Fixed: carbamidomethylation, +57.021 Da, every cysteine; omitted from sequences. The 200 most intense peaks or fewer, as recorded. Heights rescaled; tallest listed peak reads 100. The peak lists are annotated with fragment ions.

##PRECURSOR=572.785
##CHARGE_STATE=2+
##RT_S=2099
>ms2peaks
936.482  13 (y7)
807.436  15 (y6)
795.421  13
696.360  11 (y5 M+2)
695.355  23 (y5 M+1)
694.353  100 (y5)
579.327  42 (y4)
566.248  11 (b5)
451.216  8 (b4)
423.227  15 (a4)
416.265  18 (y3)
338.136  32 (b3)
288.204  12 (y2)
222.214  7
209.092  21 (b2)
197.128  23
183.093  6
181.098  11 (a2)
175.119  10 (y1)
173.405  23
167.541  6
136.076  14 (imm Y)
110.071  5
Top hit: [Gln->pyro-Glu]-QPEIDYQLR
P(correct): 99%
Modified residues: cyclisation to pyroglutamate on the N-terminus
Chemical formula: C51H77N13O17
Matched intensity: 81%
Backbone bonds with an ion: 7 of 8
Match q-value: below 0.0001
Source protein: Uncharacterized protein (FEAC_18960, A0A0D8FVY4)
Order not shown by the fragments: Q1-P2

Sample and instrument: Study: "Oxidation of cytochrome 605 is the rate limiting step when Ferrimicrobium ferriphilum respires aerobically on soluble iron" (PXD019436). The sample was taken from Ferrimicrobium acidiphilum DSM 19497. The sample: strain: DSM 19497; material: cells. Digestion was done with trypsin. Run on Orbitrap Fusion, fragmented with HCD.